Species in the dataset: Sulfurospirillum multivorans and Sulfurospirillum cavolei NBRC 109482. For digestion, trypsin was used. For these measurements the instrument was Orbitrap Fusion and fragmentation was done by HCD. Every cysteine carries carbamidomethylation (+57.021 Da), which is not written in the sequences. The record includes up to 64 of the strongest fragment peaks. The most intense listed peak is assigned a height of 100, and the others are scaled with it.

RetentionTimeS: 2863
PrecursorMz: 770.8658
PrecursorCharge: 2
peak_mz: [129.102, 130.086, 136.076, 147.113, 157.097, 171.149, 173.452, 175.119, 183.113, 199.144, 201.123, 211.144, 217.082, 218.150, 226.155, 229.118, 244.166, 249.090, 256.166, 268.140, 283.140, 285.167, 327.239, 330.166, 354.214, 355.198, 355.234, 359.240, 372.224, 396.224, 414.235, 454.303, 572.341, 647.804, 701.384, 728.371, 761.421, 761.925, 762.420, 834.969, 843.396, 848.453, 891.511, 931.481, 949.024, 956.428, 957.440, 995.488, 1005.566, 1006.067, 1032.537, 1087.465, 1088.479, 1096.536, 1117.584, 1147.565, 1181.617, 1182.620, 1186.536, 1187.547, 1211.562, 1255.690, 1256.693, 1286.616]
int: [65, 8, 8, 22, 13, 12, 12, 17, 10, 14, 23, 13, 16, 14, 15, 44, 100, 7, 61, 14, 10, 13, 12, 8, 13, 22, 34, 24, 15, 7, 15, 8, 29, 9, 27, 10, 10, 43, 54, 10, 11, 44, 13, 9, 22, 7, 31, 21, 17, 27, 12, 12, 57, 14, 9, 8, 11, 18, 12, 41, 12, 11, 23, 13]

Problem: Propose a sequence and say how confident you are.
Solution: LDTDTM[Oxidation]FESLQPK
ID confidence: near certain, 99%
Other possibilities: nothing close

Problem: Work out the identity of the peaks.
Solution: 129.102 y1-H2O, 130.086 y1-NH3, 147.113 y1, 201.123 a2, 226.155 y2-H2O, 229.118 b2, 244.166 y2, 330.166 b3, 354.214 y3-H2O, 355.198 y3-NH3, 372.224 y3, 572.341 y5, 647.804 y11-H2O++, 701.384 y6, 848.453 y7, 995.488 y8, 1032.537 y9-CH4SO, 1096.536 y9, 1147.565 y10-CH4SO, 1211.562 y10